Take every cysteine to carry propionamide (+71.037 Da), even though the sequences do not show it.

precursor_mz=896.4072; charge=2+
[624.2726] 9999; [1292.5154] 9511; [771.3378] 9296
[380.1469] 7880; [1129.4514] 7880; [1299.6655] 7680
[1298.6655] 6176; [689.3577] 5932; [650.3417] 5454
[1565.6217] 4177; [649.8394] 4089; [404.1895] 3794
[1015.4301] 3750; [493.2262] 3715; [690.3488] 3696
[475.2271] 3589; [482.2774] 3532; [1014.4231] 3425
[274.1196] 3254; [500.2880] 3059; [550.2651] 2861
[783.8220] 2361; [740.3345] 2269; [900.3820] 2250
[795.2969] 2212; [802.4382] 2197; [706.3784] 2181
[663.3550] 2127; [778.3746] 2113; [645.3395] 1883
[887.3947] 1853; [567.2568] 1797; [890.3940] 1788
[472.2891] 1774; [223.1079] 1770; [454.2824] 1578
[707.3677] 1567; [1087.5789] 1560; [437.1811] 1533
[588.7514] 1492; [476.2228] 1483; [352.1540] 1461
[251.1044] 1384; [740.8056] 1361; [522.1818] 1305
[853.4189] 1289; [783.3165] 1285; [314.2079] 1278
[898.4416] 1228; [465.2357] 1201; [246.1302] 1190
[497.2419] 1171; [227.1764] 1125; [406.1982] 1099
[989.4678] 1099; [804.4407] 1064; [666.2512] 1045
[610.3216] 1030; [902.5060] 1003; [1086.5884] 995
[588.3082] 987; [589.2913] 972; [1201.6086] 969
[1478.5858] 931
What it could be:
* LISWYDNEFGYS(fo)NR	85%
Chemical formula: C82H110N20O26; Calculated monoisotopic mass: 1790.7900 Da; Precursor mass error: +5.5 ppm; Backbone bonds with an ion: 10 of 13; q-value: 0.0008; Protein: Glyceraldehyde-3-phosphate dehydrogenase (GAPDH, P04406); Taxon: Homo sapiens; Observed mass: 1790.800 Da; Order not fixed by the main ion series: S12-R14
Marked peaks: 624.27 -> y5 | 1292.52 -> y10 | 771.34 -> y6 | 1129.45 -> y9 | 1565.62 -> y12 | 404.19 -> y3 | 1015.43 -> y8 M+1 | 482.28 -> b4-H2O | 1014.42 -> y8 | 274.12 -> internal SW | 500.29 -> b4 | 550.27 -> internal ISWY | 783.82 -> y12++ M+1 | 900.38 -> y7 | 663.36 -> b5 | 778.37 -> b6 | 645.34 -> b5-H2O | 887.39 -> parent-H2O++ | 567.26 -> y4 | 472.29 -> a4 | 437.18 -> internal SWY | 522.18 -> internal YDNE | 783.32 -> y12++ | 314.21 -> b3 | 227.18 -> b2 | 1478.59 -> y11

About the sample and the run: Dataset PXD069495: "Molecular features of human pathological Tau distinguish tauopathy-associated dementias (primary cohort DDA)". The sample derives from Homo sapiens. Conditions of this sample: material: cerebral cortex; clinical group: chronic traumatic encephalopathy; extract: sarkosyl-insoluble fraction. Digestion protease: trypsin. Acquisition was done on timsTOF Pro.